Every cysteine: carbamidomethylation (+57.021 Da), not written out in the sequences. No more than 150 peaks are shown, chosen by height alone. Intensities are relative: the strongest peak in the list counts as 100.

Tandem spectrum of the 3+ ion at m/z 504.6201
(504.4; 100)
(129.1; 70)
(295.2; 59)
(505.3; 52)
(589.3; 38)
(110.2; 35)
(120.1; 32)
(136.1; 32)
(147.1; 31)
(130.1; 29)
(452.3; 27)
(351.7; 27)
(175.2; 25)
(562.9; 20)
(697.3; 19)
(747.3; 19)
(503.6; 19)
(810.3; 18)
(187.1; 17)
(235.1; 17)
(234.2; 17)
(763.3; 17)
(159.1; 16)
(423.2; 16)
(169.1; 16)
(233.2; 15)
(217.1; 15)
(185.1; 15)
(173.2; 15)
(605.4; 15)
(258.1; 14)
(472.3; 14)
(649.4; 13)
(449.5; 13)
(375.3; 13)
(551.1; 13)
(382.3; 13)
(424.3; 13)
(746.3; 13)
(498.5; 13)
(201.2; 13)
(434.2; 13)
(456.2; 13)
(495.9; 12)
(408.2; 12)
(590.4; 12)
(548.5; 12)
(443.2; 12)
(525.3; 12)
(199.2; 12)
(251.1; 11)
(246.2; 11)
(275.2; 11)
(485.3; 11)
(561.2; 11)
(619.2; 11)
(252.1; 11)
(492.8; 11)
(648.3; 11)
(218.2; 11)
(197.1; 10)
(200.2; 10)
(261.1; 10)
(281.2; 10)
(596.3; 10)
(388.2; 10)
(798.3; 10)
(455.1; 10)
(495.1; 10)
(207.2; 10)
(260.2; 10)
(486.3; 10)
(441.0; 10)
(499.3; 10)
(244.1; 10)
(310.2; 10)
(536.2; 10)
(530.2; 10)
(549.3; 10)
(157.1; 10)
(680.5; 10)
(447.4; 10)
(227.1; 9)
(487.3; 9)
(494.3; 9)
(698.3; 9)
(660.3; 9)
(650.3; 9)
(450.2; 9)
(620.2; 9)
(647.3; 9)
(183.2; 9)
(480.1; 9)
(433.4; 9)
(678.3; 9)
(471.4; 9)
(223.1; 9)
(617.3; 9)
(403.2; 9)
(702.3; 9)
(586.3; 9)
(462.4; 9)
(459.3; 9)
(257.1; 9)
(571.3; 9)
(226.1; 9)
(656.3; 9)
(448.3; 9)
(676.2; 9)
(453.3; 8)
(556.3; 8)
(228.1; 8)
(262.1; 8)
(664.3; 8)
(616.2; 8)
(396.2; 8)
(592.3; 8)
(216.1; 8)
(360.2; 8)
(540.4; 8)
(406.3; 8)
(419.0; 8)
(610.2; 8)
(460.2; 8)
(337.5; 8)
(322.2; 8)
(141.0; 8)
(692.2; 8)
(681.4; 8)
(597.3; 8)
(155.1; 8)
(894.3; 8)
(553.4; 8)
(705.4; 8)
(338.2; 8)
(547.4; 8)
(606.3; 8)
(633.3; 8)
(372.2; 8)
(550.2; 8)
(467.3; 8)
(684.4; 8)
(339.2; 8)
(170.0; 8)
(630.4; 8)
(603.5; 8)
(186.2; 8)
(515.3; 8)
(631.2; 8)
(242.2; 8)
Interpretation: HNSLHLLTAHLQK
Probability: 99%
Runners-up: none found
Monoisotopic mass: 1510.8368 Da
Error: +1.1 ppm
Backbone bonds with an ion: 7 of 12
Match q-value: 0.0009
Protein: Relative of woc, isoform C (row, A0A0B4KER0)
Protein positions: 819-831
Neutral mass: 1510.838 Da
Explained peaks:
imm. H	110.2
y(1)-H2O	129.1
y(1)	147.1
y(2)	275.2
b(5)++	295.2
b(6)++	351.7
y(3)	388.2
b(4)	452.3
b(4) isotope	453.3
y(8)++	462.4
b(9)++	494.3
y(4)	525.3
b(5)	589.3
b(5) isotope	590.4
b(6)	702.3

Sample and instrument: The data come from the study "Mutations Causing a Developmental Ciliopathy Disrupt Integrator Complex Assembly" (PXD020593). The study's record names Drosophila melanogaster and Homo sapiens. The sample: strain: S2. Digestion protease: trypsin. These spectra were measured on Orbitrap Fusion. Fragments were measured at unit resolution, so match them within 0.5 m/z.